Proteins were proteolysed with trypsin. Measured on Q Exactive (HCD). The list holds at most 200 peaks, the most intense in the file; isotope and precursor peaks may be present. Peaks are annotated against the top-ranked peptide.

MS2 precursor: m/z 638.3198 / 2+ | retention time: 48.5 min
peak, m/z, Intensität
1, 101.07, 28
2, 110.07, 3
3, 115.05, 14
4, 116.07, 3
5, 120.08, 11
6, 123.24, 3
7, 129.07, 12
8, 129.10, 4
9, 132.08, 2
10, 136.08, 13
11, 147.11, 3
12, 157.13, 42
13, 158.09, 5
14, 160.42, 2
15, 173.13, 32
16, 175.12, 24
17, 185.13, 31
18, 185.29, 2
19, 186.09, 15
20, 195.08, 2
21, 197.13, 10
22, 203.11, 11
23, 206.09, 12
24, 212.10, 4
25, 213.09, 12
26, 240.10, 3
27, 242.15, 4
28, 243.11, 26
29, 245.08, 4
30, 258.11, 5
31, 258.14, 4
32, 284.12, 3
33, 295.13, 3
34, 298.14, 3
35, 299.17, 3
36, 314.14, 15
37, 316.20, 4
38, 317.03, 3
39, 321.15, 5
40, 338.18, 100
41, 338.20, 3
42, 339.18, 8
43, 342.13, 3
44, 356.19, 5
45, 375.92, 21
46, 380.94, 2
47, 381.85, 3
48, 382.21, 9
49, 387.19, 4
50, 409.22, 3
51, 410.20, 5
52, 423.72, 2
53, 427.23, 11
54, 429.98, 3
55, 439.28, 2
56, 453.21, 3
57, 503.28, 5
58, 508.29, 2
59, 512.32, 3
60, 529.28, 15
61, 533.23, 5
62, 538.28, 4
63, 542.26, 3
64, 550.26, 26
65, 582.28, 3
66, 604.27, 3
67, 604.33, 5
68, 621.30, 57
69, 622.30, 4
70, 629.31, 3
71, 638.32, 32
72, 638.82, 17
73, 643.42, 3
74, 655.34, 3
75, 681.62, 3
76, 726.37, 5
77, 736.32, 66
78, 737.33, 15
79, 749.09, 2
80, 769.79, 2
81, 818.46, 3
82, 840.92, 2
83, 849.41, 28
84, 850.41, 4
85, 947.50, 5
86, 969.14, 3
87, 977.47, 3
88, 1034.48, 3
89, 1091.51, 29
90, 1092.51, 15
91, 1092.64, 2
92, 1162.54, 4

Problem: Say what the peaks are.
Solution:
175.12: y1
338.18: y2
453.21: y3
550.26: y4
621.30: y5
736.32: y6
849.41: y7
977.47: y8
1034.48: y9
1091.51: y10
1162.54: y11
185.13: b2
242.15: b3
299.17: b4
427.23: b5
655.34: b7
726.37: b8
158.09: y1-17
321.15: y2-17
533.23: y4-17
604.27: y5-17
409.22: b5-18
410.20: b5-17
157.13: a2
629.31: precursor-18^2
638.32: precursor^2
115.05: internal-GG
129.07: internal-AG
186.09: internal-GQ
213.09: internal-PD
243.11: internal-GGQ
284.12: internal-DAP
314.14: internal-AGGQ
356.19: internal-GGQI
101.07: imm. Q
136.08: imm. Y
339.18: y2 13C
622.30: y5 13C
638.82: precursor^2 13C
737.33: y6 13C
850.41: y7 13C
1092.51: y10 13C

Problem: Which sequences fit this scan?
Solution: IAGGQIDAPDYR [high, 99%]

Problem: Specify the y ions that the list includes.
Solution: y1, y2, y3, y4, y5, y6, y7, y8, y9, y10 and y11.

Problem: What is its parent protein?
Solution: Bm7560 (Bm7560, A0A0K0JSW5), residues 313 to 324.

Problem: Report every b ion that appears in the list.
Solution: b2, b3, b4, b5, b7 and b8.